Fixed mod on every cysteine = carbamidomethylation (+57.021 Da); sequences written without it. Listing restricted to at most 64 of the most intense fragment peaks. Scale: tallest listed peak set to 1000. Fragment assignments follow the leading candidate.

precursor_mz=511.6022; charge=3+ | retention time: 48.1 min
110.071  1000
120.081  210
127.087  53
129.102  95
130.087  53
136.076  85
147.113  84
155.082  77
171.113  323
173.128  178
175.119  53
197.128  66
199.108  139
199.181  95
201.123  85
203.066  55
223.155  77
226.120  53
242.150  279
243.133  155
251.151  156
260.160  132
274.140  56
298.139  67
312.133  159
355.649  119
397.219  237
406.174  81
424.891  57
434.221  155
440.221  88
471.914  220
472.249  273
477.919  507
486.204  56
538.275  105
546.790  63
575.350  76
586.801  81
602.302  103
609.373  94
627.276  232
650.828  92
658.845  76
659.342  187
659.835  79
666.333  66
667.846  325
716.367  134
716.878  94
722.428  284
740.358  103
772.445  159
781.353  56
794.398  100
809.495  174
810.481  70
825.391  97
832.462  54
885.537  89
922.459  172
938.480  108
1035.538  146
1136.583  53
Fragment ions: y2 at 260.160, y3 at 397.219, y5 at 609.373, y7 at 809.495, y12++ at 667.846, y13++ at 716.367, y13+++ at 477.919, b2 at 199.108, b8++ at 406.174, b11 at 1136.583, y2-H2O at 242.150, y2-NH3 at 243.133, y12-H2O++ at 658.845, y12-NH3++ at 659.342, a2 at 171.113, int(PGA) at 226.120, int(PGAME) at 486.204, imm(H) at 110.071
Candidates, best first:
1. TPGAMEHSLVLHQL (99%)
Modified residues: none
Elemental formula: C67H109N19O20S
Monoisotopic mass: 1531.7817 Da
Error: +2.0 ppm
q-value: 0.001
Source protein: Myosin-3 (Myh3, P13541)
Position in protein: 681-694

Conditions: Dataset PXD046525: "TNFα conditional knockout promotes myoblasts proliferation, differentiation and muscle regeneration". The sample under study is from Mus musculus. Sample conditions: material: primary myoblasts; genotype: floxed control (Tnf flox); time: 2 days differentiation; extract: nuclear protein fraction. Proteolysis was carried out with trypsin. Acquired on Orbitrap Exploris 480 with HCD.